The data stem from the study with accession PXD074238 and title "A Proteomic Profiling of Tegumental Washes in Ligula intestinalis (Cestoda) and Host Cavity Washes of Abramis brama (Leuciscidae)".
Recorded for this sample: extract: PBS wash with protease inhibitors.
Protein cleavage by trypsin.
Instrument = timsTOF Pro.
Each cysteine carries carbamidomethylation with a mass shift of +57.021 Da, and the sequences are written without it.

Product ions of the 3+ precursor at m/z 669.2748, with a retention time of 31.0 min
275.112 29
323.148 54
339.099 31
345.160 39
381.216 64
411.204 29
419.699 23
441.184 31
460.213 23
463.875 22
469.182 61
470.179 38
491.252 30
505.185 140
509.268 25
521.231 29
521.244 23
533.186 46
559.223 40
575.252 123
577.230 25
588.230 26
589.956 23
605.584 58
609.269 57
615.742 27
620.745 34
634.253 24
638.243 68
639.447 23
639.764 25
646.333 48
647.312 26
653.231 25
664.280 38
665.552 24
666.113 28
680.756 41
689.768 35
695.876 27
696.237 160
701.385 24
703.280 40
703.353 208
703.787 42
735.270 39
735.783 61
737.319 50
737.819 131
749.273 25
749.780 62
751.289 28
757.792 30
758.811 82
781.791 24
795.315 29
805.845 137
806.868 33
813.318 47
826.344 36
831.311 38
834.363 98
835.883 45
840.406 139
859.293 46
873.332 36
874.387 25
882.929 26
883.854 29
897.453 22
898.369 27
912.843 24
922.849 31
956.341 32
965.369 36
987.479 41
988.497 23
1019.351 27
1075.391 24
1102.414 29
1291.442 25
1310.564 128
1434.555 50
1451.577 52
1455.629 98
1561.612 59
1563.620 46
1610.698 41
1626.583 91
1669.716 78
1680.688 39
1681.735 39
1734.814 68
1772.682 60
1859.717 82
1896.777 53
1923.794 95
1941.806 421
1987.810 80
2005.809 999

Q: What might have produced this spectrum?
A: [+27.9949]-YM[+15.9949]GHYYCFHGHQFSK
Confidence: fairly high
Also possible: n/a

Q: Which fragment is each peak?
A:
2005.809 p
703.353 y6
696.237 b5
505.185 a4
840.406 y7
805.845 y12(2+)
1310.564 y10
1455.629 y11-H2O
834.363 y13(2+)
1859.717 b14
381.216 y3
469.182 b4-CH4SO
1772.682 b13
1561.612 b12-CH4SO
323.148 internal GHQ
737.319 y11(2+)
646.333 y5
813.318 b12(2+)
533.186 b4
859.293 b6
680.756 b10(2+)
1610.698 y12
987.479 y8
831.311 a6
339.099 b2
491.252 y4-H2O
1102.414 b8-CH4SO
795.315 b6-CH4SO
1019.351 b7
509.268 y4
749.273 b11(2+)

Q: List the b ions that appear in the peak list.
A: b2, b4, b5, b6, b7, b10, b11, b12, b13 and b14.